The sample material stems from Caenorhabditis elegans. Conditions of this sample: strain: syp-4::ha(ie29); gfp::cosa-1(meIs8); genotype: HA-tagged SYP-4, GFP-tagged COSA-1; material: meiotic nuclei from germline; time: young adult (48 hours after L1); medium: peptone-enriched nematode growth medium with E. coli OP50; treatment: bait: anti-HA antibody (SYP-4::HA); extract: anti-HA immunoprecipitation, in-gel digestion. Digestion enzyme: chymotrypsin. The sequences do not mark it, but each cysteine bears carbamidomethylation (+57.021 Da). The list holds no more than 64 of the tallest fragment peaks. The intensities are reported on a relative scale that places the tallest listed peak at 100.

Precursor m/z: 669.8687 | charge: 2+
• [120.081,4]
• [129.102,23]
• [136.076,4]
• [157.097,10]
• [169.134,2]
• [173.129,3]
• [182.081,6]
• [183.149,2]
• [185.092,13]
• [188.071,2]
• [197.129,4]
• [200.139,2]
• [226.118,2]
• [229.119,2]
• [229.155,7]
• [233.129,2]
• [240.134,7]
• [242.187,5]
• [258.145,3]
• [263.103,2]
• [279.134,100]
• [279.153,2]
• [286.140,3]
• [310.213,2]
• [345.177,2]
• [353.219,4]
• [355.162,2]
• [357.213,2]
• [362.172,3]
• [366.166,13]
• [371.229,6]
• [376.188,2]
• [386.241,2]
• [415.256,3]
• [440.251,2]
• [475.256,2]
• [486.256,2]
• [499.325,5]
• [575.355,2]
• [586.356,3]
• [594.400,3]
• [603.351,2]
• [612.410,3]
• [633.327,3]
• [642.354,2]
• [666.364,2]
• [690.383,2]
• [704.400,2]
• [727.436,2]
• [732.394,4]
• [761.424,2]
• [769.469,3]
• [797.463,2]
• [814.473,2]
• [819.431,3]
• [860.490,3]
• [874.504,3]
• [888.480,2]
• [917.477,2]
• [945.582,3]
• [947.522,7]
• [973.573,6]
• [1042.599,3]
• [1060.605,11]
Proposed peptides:
1) IKEKIDFVSPY: 0.99
Modifications: none
Monoisotopic mass: 1337.7231 Da
Bond coverage: 9 of 10
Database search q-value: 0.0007
Precursor neutral mass: 1337.723 Da
Cleavage: one end was not made by the enzyme
Stretches of unproven order: I1-K2
Peak labels: 279.13 is y2 | 366.17 is y3 | 185.09 is internal-SP | 1060.61 is b9 | 157.10 is internal-SP-CO | 240.13 is internal-KE-H2O | 182.08 is y1 | 371.23 is b3 | 973.57 is b8 | 242.19 is b2 | 499.33 is b4 | 136.08 is imm. Y | 353.22 is b3-H2O | 120.08 is imm. F | 362.17 is internal-DFV | 594.40 is b5-H2O | 874.50 is b7 | 258.15 is internal-KE | 945.58 is a8 | 612.41 is b5 | 1042.60 is b9-H2O | 727.44 is b6 | 263.10 is internal-DF | 486.26 is internal-EKID | 475.26 is internal-IDFV | 229.12 is internal-ID | 357.21 is internal-KID | 386.24 is internal-KEK | 376.19 is internal-IDF